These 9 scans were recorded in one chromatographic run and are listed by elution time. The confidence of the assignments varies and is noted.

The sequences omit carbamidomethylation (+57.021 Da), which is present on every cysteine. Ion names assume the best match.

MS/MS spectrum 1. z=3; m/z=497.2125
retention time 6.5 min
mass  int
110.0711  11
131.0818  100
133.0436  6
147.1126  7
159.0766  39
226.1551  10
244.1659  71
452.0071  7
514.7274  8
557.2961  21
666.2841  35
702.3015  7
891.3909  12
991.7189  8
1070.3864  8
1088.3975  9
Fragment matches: 110.0711 -> Imm-H; 131.0818 -> a2; 133.0436 -> Imm-C(cam); 147.1126 -> y1; 159.0766 -> b2; 226.1551 -> y2-H2O; 244.1659 -> y2; 514.7274 -> y9^2+; 557.2961 -> y5; 666.2841 -> y12^2+; 891.3909 -> y8
Putative peptide: SASSEHSSCPSEPK
Probability correct: 0.90

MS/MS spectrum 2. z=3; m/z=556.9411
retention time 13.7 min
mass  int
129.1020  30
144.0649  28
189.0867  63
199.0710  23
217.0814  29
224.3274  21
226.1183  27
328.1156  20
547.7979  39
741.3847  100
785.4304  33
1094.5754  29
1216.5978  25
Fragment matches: 129.1020 -> y1-H2O; 189.0867 -> a2; 199.0710 -> b2-H2O; 217.0814 -> b2; 226.1183 -> internal QP; 328.1156 -> b3-H2O; 547.7979 -> y10^2+; 741.3847 -> y7; 1094.5754 -> y10
Putative peptide: DTETQPQKPPEAAEK
Probability correct: 0.60

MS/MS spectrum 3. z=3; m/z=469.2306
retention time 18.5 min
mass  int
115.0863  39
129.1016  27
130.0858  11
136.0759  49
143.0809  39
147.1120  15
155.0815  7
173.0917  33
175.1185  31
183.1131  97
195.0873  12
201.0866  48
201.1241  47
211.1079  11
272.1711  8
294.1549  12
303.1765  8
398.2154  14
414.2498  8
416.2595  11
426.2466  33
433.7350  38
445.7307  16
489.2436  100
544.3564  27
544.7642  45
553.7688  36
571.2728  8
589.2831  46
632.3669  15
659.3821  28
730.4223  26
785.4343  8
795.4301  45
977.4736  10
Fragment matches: 173.0917 -> internal AE-CO; 175.1185 -> y1; 201.0866 -> internal AE; 201.1241 -> a2; 211.1079 -> b2-H2O; 303.1765 -> y2; 416.2595 -> y3; 445.7307 -> y7^2+; 489.2436 -> y8^2+; 544.3564 -> y4; 544.7642 -> y9-H2O^2+; 553.7688 -> y9^2+; 589.2831 -> y10^2+; 659.3821 -> y5; 730.4223 -> y6; 977.4736 -> y8
Putative peptide: EVAESCADKLQR
Probability correct: 0.99

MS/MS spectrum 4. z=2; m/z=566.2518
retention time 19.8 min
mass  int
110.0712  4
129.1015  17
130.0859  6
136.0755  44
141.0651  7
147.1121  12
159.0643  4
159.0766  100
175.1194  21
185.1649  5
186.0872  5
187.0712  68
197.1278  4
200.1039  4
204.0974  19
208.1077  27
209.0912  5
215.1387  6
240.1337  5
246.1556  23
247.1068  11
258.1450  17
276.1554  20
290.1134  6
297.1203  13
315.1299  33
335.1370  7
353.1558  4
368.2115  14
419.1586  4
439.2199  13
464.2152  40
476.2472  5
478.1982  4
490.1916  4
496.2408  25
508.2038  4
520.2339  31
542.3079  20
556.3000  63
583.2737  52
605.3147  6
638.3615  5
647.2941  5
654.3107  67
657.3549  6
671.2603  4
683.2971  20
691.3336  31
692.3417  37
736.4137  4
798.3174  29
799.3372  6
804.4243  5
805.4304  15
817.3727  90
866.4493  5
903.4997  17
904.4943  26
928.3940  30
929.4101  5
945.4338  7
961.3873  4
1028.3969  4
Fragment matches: 129.1015 -> y1-H2O; 130.0859 -> y1-NH3; 136.0755 -> Imm-Y; 147.1121 -> y1; 159.0766 -> a2; 187.0712 -> b2; 200.1039 -> internal AQ; 258.1450 -> y2-H2O; 276.1554 -> y2; 297.1203 -> b3-H2O; 315.1299 -> b3; 439.2199 -> y3; 464.2152 -> y8-H2O^2+; 478.1982 -> b4; 496.2408 -> y4; 583.2737 -> y5; 654.3107 -> y6; 817.3727 -> y7; 945.4338 -> y8
Putative peptide: DAQYASGYEK
Probability correct: 0.99

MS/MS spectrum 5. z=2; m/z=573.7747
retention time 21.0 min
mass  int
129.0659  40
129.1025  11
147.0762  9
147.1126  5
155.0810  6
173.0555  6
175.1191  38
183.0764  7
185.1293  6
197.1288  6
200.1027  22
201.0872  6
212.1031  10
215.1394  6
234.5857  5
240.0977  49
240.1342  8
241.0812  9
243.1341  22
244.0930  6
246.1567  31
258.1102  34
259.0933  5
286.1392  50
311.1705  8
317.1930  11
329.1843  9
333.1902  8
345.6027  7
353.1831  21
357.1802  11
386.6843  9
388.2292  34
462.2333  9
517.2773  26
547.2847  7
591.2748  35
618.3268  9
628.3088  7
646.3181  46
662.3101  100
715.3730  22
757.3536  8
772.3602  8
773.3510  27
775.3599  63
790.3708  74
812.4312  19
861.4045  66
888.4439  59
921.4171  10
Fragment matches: 173.0555 -> b2; 175.1191 -> y1; 286.1392 -> b3; 329.1843 -> a4; 333.1902 -> y3; 357.1802 -> b4; 386.6843 -> y7-H2O^2+; 462.2333 -> y4; 591.2748 -> y5; 662.3101 -> y6; 772.3602 -> y7-H2O; 773.3510 -> y7-NH3; 790.3708 -> y7; 861.4045 -> y8
Putative peptide: GDLAQAEEASR
Probability correct: 0.99
Likely co-fragmented peptide: EQLEEEAAAR, 2+, precursor 573.28. Ions: 246.1567 -> y2; 258.1102 -> b2; 317.1930 -> y3; 388.2292 -> y4; 517.2773 -> y5; 646.3181 -> y6; 775.3599 -> y7; 888.4439 -> y8

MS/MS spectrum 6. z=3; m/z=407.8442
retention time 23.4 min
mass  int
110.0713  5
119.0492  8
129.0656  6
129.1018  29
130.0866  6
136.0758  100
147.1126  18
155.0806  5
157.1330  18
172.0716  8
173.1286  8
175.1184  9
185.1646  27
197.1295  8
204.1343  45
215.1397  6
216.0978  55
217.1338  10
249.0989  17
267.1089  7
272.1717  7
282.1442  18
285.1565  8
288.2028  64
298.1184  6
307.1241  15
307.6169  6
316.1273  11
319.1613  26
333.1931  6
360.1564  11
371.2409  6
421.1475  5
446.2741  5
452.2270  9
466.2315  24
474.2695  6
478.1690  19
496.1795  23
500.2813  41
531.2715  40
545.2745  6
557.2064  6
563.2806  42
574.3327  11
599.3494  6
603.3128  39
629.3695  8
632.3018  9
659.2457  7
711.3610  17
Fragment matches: 110.0713 -> Imm-H; 129.1018 -> y1-H2O; 130.0866 -> y1-NH3; 136.0758 -> Imm-Y; 147.1126 -> y1; 204.1343 -> y2; 249.0989 -> b2-H2O; 267.1089 -> b2; 282.1442 -> y5^2+; 319.1613 -> y3; 360.1564 -> internal PFD; 421.1475 -> b4-H2O; 466.2315 -> y4; 478.1690 -> b5-H2O; 496.1795 -> b5; 545.2745 -> y5-H2O; 563.2806 -> y5; 659.2457 -> b6
Putative peptide: EHGDGYPFDGK
Probability correct: 0.99

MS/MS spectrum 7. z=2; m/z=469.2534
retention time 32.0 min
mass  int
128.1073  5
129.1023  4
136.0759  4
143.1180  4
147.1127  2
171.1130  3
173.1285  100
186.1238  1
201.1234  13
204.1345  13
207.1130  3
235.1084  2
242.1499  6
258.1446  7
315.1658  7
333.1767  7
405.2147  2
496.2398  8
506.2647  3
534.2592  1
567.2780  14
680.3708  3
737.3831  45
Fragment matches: 129.1023 -> y1-H2O; 136.0759 -> Imm-Y; 143.1180 -> internal IG-CO; 147.1127 -> y1; 171.1130 -> internal IG; 173.1285 -> a2; 186.1238 -> y2-H2O; 201.1234 -> b2; 204.1345 -> y2; 207.1130 -> internal AY-CO; 235.1084 -> internal AY; 242.1499 -> internal GLA; 258.1446 -> b3; 315.1658 -> y3-H2O; 333.1767 -> y3; 405.2147 -> internal GLAY; 496.2398 -> y4; 567.2780 -> y5; 737.3831 -> y7
Putative peptide: SIGLAYEGK
Probability correct: 0.99

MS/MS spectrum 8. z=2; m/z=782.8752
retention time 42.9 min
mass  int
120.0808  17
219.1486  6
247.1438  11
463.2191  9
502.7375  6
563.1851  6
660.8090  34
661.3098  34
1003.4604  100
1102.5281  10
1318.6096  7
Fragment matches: 120.0808 -> Imm-F; 219.1486 -> a2; 247.1438 -> b2; 463.2191 -> b4; 1003.4604 -> y8; 1102.5281 -> y9; 1318.6096 -> y11
Putative peptide: VFTDVPSNCQELR
Probability correct: 0.90

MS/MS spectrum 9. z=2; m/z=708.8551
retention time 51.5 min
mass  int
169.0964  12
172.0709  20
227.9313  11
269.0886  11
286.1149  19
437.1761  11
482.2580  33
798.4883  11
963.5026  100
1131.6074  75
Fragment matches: 169.0964 -> internal PA; 172.0709 -> b2; 269.0886 -> b3-NH3; 286.1149 -> b3; 437.1761 -> b5-NH3; 482.2580 -> y7^2+; 963.5026 -> y7; 1131.6074 -> y9
Putative peptide: NGNPAPQITWYR
Probability correct: 0.90

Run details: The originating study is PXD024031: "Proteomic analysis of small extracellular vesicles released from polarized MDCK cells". Species: Canis lupus familiaris. The study asks whether polarized epithelial cells release distinct types of small extracellular vesicles from their apical and basolateral sides. Small extracellular vesicles were isolated from the conditioned media of polarized MDCK cells grown on culture inserts and analysed by shotgun proteomics. Serum-free media cleared by stepwise centrifugation and 0.22 µm filtration; sEVs pelleted by ultracentrifugation (P100); TCA precipitation; DTT/iodoacetic acid; trypsin; SCX and C18 tip cleanup; EASY-nLC 1200 with Q Exactive Plus, data-dependent MS/MS. Recorded for this sample: strain: MDCK; material: small extracellular vesicles (100,000 g pellet) from conditioned medium; medium: culture medium without fetal bovine serum. Proteins were digested with trypsin.